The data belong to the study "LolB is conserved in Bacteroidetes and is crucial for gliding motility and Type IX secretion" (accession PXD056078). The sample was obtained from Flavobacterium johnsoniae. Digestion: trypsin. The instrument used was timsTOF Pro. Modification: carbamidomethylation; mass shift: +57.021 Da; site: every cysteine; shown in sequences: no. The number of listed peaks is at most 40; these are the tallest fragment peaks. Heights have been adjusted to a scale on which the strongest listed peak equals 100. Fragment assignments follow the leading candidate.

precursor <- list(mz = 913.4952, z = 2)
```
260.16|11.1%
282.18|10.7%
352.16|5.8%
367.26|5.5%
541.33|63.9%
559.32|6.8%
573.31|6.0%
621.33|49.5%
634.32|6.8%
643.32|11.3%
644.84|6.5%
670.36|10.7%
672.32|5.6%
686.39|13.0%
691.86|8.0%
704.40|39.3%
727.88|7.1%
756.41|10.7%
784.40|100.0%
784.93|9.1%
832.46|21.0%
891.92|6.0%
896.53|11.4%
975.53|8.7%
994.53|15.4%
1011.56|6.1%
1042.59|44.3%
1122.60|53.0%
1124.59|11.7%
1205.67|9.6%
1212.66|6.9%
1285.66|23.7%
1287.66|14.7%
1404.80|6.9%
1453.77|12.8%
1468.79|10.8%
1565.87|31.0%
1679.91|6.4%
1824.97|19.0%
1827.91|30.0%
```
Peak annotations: y2 = 260.16, b3 = 352.16, y5 = 541.33, b6 = 621.33, b11-18^2 = 634.32, b11^2 = 643.32, internal PIQYPA = 670.36, b12^2 = 691.86, y6 = 704.40, b7 = 784.40, y7 = 832.46, b9 = 994.53, y9 = 1042.59, b10 = 1122.60, y10 = 1205.67, b11 = 1285.66, b13 = 1453.77, b15 = 1679.91
Sequence: HVDLGVYPIQYPAIIQ
How sure: 99%
Next best: -
Chemical formula: C87H132N20O23; Mass error: -0.9 ppm; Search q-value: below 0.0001; From protein: Hypothetical lipoprotein (Fjoh_0820, A5FLS2); Position in protein: 509-524; Taxon: Flavobacterium johnsoniae